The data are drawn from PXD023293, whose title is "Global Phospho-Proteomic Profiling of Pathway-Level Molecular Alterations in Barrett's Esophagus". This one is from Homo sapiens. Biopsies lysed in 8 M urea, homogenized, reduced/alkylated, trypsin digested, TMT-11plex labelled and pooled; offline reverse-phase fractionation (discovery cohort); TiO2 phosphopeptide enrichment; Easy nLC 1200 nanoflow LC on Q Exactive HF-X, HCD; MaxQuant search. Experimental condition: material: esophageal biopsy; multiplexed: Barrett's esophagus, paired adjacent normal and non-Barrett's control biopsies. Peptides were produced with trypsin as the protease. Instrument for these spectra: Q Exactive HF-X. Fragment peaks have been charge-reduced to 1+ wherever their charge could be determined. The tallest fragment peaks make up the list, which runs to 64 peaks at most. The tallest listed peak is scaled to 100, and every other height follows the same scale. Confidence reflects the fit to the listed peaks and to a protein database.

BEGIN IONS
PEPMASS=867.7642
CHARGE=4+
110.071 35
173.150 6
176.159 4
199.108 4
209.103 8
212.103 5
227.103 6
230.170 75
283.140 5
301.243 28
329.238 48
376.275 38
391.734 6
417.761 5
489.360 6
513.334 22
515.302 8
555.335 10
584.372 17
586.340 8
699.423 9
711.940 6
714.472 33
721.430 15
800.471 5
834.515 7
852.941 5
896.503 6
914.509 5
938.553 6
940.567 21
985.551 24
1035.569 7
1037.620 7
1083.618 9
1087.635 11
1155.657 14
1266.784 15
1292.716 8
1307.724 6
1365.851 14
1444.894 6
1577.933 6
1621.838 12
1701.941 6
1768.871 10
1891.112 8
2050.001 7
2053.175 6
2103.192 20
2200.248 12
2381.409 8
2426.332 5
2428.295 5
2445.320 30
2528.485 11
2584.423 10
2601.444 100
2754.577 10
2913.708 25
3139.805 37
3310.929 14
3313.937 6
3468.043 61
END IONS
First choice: (tmt)-VPEPGSIK(tmt)VPDQ(deam)GFIK(tmt)FPEPGAIK(tmt) (85%)
Modified residues: a TMT 6/10/11-plex tag on the N-terminus, a TMT 6/10/11-plex tag on K8, deamidation on Q12, a TMT 6/10/11-plex tag on K16 and a TMT 6/10/11-plex tag on K24
Formula: C152[13C]16H267N31[15N]4O42
Error: +0.7 ppm
Intensity explained: 50%
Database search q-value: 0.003
Protein match: Small proline-rich protein 3 (SPRR3, Q9UBC9)
Position in protein: 109-132
Taxon: Homo sapiens
Precursor neutral mass: 3467.028 Da
Assignments:
  376.275 y1+
  489.360 y2+
  714.472 y5+
  940.567 y7+
  1087.635 y8+
  1444.894 y9+
  1891.112 y13+
  2103.192 y15+
  2913.708 y21+
  3139.805 y23+
  329.238 b1+
  555.335 b3+
  1266.784 b8+
  1365.851 b9+
  1577.933 b11+
  2381.409 b16+
  2528.485 b17+
  2754.577 b19+
  301.243 a1+
  3468.043 p+
  230.170 tag ion